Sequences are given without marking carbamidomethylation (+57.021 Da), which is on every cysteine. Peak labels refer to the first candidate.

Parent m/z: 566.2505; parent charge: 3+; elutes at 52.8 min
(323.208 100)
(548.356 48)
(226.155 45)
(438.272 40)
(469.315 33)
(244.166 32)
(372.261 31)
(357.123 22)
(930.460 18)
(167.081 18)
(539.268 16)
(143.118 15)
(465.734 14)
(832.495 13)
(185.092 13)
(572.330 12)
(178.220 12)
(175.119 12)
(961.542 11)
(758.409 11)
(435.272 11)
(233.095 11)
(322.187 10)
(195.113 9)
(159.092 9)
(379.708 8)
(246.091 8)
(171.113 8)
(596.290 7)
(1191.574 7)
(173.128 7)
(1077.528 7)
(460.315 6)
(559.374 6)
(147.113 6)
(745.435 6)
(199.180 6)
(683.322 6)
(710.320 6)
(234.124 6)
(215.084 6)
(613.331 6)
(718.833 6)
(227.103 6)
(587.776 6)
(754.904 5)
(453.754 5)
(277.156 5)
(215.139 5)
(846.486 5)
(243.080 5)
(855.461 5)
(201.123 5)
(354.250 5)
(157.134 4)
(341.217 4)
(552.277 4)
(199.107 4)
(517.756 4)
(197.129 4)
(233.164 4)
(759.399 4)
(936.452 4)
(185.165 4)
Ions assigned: 159.09 is imm W; 175.12 is y1; 233.10 is a2; 243.08 is b2-H2O; 322.19 is y2; 357.12 is b3-H2O; 379.71 is y5 2+; 435.27 is y3; 465.73 is y7 2+; 539.27 is y8 2+; 572.33 is y4; 587.78 is y9-NH3 2+; 596.29 is y9 2+; 710.32 is y11-NH3 2+; 718.83 is y11 2+; 758.41 is y5; 930.46 is y7; 1077.53 is y8; 1191.57 is y9
Likeliest peptide: EMNMNFGDWHLFR (0.99)
Molecular formula: C76H105N21O20S2
Theoretical neutral mass: 1695.7286 Da
Mass error: +0.6 ppm
Cleavages seen: 9 of 12
Source protein: Kinase D-interacting substrate of 220 kDa (KIDINS220, Q9ULH0)
Neutral mass: 1695.730 Da

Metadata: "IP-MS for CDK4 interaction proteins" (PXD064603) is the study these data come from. The specimen is from Homo sapiens. Flag immunoprecipitation-mass spectrometry was used to find proteins that interact with CDK4, seeking deubiquitinases that control CDK4 stability. HEK-293T cells were transfected with Flag-tagged CDK4 or an empty Flag vector and the anti-Flag pull-downs were compared. Sample details: strain: HEK-293T; material: cells; genotype: Flag-CDK4 overexpression; treatment: anti-Flag immunoprecipitation; time: 48 h after transfection; extract: Flag M2-agarose pull-down, SDS-PAGE. The peptides result from digestion with trypsin. Instrument: Orbitrap Fusion Lumos, HCD.